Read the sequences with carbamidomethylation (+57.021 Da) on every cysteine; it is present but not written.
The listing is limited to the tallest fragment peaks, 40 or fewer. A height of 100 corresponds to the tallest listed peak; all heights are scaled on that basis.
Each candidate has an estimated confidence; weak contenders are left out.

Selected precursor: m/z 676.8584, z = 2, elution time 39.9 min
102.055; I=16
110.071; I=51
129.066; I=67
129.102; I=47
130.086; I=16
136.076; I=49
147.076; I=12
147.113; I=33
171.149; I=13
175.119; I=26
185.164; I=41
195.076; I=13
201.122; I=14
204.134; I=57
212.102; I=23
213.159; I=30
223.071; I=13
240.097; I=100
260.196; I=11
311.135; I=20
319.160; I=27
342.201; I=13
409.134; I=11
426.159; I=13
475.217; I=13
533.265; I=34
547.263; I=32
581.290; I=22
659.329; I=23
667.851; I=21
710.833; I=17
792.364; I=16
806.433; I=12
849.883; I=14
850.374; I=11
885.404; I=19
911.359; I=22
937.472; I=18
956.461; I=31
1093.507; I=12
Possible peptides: unknown

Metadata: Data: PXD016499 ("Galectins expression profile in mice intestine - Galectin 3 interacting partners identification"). Sample species: Mus musculus. Proteins were digested with trypsin. Fragment ions were generated by HCD.